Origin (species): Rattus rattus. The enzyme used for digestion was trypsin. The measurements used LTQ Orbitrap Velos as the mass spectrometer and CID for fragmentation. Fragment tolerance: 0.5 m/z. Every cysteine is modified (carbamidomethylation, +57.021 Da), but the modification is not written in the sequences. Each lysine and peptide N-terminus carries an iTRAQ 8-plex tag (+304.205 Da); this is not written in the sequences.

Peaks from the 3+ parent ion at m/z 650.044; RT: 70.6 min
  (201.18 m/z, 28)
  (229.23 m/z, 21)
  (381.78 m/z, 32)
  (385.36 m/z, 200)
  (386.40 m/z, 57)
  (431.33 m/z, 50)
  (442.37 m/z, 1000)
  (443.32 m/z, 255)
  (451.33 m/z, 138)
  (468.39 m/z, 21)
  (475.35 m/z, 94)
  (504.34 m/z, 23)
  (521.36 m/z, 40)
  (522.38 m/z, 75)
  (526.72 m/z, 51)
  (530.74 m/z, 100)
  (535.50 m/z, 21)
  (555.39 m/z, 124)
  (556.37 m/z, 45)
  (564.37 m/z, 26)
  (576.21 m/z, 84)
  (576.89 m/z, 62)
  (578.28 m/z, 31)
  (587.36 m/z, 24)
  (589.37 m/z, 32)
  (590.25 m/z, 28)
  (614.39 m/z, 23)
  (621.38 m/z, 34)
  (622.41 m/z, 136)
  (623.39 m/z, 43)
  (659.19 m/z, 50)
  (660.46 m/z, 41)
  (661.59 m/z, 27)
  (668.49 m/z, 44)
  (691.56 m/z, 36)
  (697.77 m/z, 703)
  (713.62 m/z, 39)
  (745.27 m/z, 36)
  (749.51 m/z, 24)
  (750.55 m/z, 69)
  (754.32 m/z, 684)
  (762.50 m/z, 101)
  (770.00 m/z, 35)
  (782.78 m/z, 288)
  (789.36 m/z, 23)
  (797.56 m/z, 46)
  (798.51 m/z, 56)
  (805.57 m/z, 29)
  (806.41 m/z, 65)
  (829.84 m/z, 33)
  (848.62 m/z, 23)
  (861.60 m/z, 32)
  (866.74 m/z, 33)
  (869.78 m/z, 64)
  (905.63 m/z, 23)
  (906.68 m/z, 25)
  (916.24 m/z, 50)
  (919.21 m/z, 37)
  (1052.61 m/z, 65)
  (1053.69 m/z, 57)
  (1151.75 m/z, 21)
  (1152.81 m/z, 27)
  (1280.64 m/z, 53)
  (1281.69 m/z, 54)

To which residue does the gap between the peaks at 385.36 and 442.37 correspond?
It works out to 57.01, which fits glycine (G) (residue mass 57.02).

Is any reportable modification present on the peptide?
No modifications to list.

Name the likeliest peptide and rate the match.
GIFPEGFVELLGPLR (confident)

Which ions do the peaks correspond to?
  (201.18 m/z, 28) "?"
  (229.23 m/z, 21) "?"
  (381.78 m/z, 32) "?"
  (385.36 m/z, 200) "y3"
  (386.40 m/z, 57) "y3 M+1"
  (431.33 m/z, 50) "?"
  (442.37 m/z, 1000) "y4"
  (443.32 m/z, 255) "y4 M+1"
  (451.33 m/z, 138) "?"
  (468.39 m/z, 21) "?"
  (475.35 m/z, 94) "b2"
  (504.34 m/z, 23) "?"
  (521.36 m/z, 40) "?"
  (522.38 m/z, 75) "y9^2+"
  (526.72 m/z, 51) "?"
  (530.74 m/z, 100) "?"
  (535.50 m/z, 21) "?"
  (555.39 m/z, 124) "y5"
  (556.37 m/z, 45) "y5 M+1"
  (564.37 m/z, 26) "?"
  (576.21 m/z, 84) "b8^2+"
  (576.89 m/z, 62) "?"
  (578.28 m/z, 31) "?"
  (587.36 m/z, 24) "?"
  (589.37 m/z, 32) "?"
  (590.25 m/z, 28) "?"
  (614.39 m/z, 23) "?"
  (621.38 m/z, 34) "?"
  (622.41 m/z, 136) "b3"
  (623.39 m/z, 43) "b3 M+1"
  (659.19 m/z, 50) "?"
  (660.46 m/z, 41) "?"
  (661.59 m/z, 27) "?"
  (668.49 m/z, 44) "y6"
  (691.56 m/z, 36) "?"
  (697.77 m/z, 703) "b10^2+"
  (713.62 m/z, 39) "?"
  (745.27 m/z, 36) "?"
  (749.51 m/z, 24) "?"
  (750.55 m/z, 69) "?"
  (754.32 m/z, 684) "b11^2+"
  (762.50 m/z, 101) "?"
  (770.00 m/z, 35) "?"
  (782.78 m/z, 288) "b12^2+"
  (789.36 m/z, 23) "?"
  (797.56 m/z, 46) "y7"
  (798.51 m/z, 56) "?"
  (805.57 m/z, 29) "?"
  (806.41 m/z, 65) "?"
  (829.84 m/z, 33) "?"
  (848.62 m/z, 23) "b5"
  (861.60 m/z, 32) "?"
  (866.74 m/z, 33) "?"
  (869.78 m/z, 64) "?"
  (905.63 m/z, 23) "b6"
  (906.68 m/z, 25) "?"
  (916.24 m/z, 50) "?"
  (919.21 m/z, 37) "?"
  (1052.61 m/z, 65) "b7"
  (1053.69 m/z, 57) "?"
  (1151.75 m/z, 21) "b8"
  (1152.81 m/z, 27) "?"
  (1280.64 m/z, 53) "b9"
  (1281.69 m/z, 54) "b9 M+1"